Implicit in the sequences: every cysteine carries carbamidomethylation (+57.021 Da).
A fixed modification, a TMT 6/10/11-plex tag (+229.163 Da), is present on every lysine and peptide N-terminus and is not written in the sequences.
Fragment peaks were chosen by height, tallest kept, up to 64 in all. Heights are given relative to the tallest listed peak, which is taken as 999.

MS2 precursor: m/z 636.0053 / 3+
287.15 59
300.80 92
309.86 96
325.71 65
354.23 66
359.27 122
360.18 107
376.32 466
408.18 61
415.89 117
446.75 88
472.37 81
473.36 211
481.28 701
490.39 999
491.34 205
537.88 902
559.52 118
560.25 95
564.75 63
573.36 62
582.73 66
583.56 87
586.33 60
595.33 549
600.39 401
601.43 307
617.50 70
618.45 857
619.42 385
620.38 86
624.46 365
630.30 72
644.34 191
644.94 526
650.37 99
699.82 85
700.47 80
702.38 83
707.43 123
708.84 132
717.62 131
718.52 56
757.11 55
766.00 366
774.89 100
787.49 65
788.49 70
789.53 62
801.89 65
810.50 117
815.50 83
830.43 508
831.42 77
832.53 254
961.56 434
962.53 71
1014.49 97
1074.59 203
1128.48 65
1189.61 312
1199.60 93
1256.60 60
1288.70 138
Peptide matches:
1. EVDEQMLN[+0.9840]VQNK (confidence 0.99)
Molecular formula: C75[13C]8H138N18[15N]2O28S
Calculated mass: 1904.9919 Da
Mass error: +1.1 ppm
Intensity explained: 76%
Order not shown by the fragments: V2-D3
Labelled peaks: y1 = 376.32, y2 = 490.39, y3 = 618.45, y3^2 = 309.86, y4 = 717.62, y5 = 832.53, y11^2 = 774.89, b3 = 573.36, b4 = 702.38, b5 = 830.43, b5^2 = 415.89, b6 = 961.56, b6^2 = 481.28, b7 = 1074.59, b7^2 = 537.88, b8 = 1189.61, b8^2 = 595.33, b9 = 1288.70, b9^2 = 644.94, b10^2 = 708.84, b11^2 = 766.00, y3-H2O = 600.39, y5-NH3 = 815.50, b8-H2O^2 = 586.33, b10-H2O^2 = 699.82, b11-H2O^2 = 757.11, y2-H2O or b6-H2O^2 = 472.37, y6^2 or y2-NH3 = 473.36, precursor-H2O^3 = 630.30, y2 isotope = 491.34, y3 isotope = 619.42, y4 isotope = 718.52, b5 isotope = 831.42, b6 isotope = 962.53

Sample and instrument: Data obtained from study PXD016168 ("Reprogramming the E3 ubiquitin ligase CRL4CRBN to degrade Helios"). The sample derives from Homo sapiens. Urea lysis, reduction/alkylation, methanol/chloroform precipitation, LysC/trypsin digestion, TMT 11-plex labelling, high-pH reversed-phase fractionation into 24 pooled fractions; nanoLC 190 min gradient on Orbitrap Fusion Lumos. Sample conditions: run type: fraction series; strain: Jurkat; material: cells; health: T-cell acute lymphoblastic leukemia cell line; time: 4 hours; tmt channels: vehicle (DMSO) x3, ALV1 1 µM, ALV2 1 µM; fraction: 15. Proteins were cut into peptides with trypsin. Instrument: Orbitrap Fusion Lumos; fragmentation: CID. Expect fragment mass errors of up to 0.5 m/z.